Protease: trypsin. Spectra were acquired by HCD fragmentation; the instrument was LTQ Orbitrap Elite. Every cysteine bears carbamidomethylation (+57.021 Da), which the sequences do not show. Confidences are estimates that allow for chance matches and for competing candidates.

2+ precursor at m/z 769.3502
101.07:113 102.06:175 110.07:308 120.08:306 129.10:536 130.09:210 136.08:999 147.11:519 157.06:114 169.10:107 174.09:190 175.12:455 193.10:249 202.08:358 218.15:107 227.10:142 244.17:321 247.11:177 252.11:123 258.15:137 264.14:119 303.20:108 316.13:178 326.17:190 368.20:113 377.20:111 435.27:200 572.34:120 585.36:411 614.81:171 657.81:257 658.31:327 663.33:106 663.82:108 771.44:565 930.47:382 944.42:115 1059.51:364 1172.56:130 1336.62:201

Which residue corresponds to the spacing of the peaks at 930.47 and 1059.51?
Measured gap 129.04 versus residue mass 129.04: a match to glutamate (E).

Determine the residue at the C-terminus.
Arginine, R.

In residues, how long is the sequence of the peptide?
The peptide has 13 residues.

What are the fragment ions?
[(102.06, "immonium E"), (110.07, "immonium H"), (120.08, "immonium F"), (136.08, "immonium Y"), (174.09, "a2"), (175.12, "y1"), (202.08, "b2"), (316.13, "b4"), (377.20, "y6-NH3++"), (435.27, "y3"), (572.34, "y4"), (930.47, "y7"), (1059.51, "y8"), (1336.62, "y11")]

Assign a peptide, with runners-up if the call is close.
{"NSGGYECPTHFIR": "99%"}

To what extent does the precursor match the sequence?
The calculated m/z equals 769.3463; accordingly, the error equals +5.1 ppm.

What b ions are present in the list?
b2 and b4.

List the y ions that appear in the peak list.
y1, y3, y4, y7, y8 and y11.